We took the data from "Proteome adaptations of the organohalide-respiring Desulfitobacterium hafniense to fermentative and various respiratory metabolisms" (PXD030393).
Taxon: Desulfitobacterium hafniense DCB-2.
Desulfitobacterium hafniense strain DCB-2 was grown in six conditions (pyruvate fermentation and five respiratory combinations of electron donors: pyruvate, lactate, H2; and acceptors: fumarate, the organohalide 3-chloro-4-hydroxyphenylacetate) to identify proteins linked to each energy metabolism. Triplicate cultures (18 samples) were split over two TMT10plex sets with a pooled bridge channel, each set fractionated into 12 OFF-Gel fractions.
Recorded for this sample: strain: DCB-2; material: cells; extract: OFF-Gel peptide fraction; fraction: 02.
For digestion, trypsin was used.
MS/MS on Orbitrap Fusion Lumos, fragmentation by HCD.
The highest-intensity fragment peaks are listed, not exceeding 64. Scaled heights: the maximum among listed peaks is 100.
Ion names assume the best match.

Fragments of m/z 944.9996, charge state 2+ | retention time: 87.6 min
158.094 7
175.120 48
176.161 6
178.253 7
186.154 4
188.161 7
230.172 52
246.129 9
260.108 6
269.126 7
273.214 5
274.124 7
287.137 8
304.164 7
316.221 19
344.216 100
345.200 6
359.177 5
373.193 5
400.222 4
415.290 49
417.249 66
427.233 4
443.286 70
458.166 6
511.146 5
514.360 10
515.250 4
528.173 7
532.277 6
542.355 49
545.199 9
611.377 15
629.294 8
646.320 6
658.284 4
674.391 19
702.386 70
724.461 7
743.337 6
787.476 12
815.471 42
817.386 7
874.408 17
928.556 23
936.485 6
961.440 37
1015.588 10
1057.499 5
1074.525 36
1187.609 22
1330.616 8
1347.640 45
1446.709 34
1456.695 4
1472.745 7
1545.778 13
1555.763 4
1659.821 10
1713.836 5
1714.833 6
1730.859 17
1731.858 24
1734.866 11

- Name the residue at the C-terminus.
  R = arginine.

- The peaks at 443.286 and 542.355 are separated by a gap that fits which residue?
  The spacing of 99.069 matches valine (V), whose residue mass is 99.068.

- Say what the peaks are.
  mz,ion
344.216,b1
702.386,b4
443.286,b2
417.249,y3
230.172,whole tag
542.355,b3
415.290,a2
175.120,y1
1347.640,y12
815.471,b5
961.440,y9
1074.525,y10
1446.709,y13
928.556,b6
1187.609,y11
674.391,a4
316.221,a1
874.408,y8
1545.778,y14
787.476,a5
1015.588,b7
514.360,a3
246.129,int C(+57.02)I-28
629.294,y5-17
287.137,y2-17
1330.616,y12-17
304.164,y2
1472.745,b12
274.124,int C(+57.02)I
158.094,y1-17
817.386,y7
743.337,y6-17
936.485,p-17^2
646.320,y5
532.277,y4
260.108,int VC(+57.02)
1057.499,y10-17
373.193,int VC(+57.02)I
359.177,int VVC(+57.02)
400.222,y3-17
515.250,y4-17

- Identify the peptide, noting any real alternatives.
  (+229.16)-NVVC(+57.02)IISGGNNDIER
Reliability: 0.99